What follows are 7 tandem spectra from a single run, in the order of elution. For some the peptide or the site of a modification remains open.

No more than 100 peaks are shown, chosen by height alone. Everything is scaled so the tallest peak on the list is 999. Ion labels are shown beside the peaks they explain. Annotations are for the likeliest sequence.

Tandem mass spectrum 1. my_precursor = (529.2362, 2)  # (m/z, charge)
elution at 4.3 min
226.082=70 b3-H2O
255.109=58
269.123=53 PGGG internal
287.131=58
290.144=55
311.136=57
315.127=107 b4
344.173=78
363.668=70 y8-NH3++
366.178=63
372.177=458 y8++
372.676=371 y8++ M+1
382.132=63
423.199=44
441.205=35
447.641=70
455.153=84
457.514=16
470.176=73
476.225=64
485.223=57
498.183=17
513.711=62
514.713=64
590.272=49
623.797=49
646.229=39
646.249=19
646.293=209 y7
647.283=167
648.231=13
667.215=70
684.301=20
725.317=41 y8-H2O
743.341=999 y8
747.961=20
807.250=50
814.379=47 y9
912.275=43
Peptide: EGGAPGGGDNAR (very likely, 90%)
Chemical formula: C40H64N16O18; From protein: histidine kinase (CCNA_01239, A0A0H3C621); Protein positions: 145-156; Species: Caulobacter vibrioides; Order taken from the database: E1-G3, G6-R12

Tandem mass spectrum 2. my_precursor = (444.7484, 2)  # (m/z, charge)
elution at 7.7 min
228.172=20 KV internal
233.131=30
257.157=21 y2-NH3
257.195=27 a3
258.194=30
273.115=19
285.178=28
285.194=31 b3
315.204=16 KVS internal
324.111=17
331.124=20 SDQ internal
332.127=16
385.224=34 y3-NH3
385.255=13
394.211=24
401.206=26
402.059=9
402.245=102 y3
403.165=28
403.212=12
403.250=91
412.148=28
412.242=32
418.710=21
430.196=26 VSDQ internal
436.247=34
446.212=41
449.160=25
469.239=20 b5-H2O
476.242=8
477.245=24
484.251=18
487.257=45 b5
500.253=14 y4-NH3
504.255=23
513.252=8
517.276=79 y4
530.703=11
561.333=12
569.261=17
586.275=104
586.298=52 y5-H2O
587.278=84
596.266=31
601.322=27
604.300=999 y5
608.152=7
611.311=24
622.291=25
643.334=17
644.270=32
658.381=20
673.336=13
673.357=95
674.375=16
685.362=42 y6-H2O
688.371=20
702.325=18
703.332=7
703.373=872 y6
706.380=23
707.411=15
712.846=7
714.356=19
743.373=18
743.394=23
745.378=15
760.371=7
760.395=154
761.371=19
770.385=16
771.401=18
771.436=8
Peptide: GKVSDQVR (near certain, 99%)
Chemical formula: C36H65N13O13; From protein: Phosphonates import ATP-binding protein PhnC (phnC, Q9AB70); Protein positions: 76-83; Species: Caulobacter vibrioides; Order taken from the database: G1-K2, Q6-R8

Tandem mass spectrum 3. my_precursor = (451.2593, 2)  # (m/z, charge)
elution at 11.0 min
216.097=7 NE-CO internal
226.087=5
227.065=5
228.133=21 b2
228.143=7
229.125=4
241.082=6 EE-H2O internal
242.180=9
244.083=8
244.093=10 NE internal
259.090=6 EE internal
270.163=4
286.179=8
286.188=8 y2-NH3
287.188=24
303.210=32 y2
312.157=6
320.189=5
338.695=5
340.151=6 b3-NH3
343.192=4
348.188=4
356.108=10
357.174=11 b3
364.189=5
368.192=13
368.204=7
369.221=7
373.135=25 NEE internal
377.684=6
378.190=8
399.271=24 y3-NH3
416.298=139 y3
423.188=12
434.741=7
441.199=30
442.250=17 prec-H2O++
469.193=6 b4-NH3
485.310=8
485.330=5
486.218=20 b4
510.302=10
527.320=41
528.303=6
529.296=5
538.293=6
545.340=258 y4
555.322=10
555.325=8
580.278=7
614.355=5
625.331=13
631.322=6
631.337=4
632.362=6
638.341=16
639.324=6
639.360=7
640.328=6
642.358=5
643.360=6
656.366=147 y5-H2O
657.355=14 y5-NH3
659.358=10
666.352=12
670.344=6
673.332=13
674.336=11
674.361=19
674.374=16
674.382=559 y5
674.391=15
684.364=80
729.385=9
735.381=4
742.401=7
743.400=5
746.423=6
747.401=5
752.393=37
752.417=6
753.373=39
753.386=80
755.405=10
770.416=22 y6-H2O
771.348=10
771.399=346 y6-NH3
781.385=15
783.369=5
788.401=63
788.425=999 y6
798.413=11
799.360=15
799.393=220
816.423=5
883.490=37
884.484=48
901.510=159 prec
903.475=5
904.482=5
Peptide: INEELKR (near certain, 99%)
Chemical formula: C38H68N12O13; From protein: Phenylalanine-4-hydroxylase (phhA, Q9A7V7); Protein positions: 74-80; Species: Caulobacter vibrioides; Order taken from the database: K6-R7

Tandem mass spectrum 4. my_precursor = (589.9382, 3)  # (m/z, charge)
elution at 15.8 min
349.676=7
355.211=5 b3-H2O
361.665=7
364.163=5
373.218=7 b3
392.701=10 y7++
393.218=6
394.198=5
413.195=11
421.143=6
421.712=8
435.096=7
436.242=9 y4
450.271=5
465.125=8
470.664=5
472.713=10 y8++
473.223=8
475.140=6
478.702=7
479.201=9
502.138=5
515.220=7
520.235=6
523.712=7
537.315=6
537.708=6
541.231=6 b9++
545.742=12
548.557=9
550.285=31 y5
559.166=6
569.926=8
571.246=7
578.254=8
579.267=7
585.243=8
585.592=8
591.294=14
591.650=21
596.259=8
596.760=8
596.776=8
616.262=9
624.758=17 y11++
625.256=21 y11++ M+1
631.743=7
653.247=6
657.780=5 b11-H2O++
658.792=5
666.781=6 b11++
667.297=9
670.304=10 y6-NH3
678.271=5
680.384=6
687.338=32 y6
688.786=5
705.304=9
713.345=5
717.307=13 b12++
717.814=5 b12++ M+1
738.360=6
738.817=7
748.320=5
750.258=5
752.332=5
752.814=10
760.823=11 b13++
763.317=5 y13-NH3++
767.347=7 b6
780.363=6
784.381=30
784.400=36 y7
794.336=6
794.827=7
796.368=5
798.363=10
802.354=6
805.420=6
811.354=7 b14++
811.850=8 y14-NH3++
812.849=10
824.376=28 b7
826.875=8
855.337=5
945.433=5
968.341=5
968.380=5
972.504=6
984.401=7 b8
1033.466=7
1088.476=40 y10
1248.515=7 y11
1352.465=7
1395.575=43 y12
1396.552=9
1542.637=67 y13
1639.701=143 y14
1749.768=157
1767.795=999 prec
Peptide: KPFFC(+57.02)SGC(+57.02)PHNTSTK (near certain, 99%)
Chemical formula: C76H114N22O23S2; From protein: 2-oxoacid ferredoxin oxidoreductase Vor (vor, A0A0H3CCR2); Protein positions: 432-446; Species: Caulobacter vibrioides; Order taken from the database: none

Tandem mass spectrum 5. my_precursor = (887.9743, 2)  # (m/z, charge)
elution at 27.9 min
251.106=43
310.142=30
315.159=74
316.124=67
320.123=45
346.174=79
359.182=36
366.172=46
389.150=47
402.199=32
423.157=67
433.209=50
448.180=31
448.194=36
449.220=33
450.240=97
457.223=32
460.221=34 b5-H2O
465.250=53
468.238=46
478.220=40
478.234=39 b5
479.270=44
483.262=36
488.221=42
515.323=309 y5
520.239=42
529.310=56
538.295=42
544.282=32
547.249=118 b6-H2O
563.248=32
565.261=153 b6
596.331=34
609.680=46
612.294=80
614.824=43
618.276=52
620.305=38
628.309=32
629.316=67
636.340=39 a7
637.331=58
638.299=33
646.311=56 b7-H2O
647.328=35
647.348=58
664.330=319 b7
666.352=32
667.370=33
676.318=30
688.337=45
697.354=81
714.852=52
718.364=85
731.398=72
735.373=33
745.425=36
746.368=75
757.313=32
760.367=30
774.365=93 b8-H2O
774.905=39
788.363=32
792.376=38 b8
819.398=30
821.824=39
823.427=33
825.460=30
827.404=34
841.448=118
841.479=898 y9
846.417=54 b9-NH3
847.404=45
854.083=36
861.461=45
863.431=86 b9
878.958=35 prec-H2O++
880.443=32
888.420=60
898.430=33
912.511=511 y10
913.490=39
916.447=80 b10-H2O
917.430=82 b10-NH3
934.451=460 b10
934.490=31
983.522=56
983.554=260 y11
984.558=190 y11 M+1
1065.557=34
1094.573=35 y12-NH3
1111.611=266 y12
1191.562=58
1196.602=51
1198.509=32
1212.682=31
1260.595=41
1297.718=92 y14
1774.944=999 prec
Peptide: AGVSYSVQAAPAGTPTAVK (very likely, 90%)
Chemical formula: C78H127N21O26; From protein: Transporter, major facilitator superfamily (CCNA_01031, A0A0H3C6B2); Protein positions: 383-401; Species: Caulobacter vibrioides; Order taken from the database: A1-Y5, P11-T14, P15-K19

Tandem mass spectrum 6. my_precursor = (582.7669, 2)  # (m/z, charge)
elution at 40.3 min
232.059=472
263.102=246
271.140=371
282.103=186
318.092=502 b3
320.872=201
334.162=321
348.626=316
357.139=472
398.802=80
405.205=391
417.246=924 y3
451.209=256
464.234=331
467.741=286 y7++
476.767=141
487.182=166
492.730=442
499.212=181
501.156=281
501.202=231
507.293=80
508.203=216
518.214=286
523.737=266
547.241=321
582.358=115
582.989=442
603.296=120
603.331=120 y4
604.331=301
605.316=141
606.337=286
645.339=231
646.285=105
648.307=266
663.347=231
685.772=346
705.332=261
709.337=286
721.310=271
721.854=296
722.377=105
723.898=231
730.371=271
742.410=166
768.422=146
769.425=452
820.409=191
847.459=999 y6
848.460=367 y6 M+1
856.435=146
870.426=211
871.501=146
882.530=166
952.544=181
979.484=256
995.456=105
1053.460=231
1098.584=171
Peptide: DDSPFWIER (very likely, 95%)
Chemical formula: C53H73N13O17; From protein: Tryptophan halogenase (CCNA_02896, A0A0H3CBS9); Protein positions: 398-406; Species: Caulobacter vibrioides; Order taken from the database: P4-F5, I7-R9

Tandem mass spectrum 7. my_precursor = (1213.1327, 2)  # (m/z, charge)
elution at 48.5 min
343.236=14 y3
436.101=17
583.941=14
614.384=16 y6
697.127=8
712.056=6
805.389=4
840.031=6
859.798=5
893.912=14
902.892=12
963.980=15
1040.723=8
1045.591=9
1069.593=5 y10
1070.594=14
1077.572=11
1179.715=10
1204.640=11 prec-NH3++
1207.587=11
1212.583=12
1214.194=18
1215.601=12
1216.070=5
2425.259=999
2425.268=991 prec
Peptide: SLYTNTWLYTIKPDDISAPVK (toss-up, 60%)

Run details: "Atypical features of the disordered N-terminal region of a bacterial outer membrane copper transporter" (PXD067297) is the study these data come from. The sample comes from Caulobacter vibrioides NA1000. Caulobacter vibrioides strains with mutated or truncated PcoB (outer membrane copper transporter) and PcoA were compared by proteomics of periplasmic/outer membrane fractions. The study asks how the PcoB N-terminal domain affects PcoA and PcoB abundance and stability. Conditions of this sample: strain: NA1000; medium: PYE. Digestion: trypsin. Source instrument: timsTOF Pro.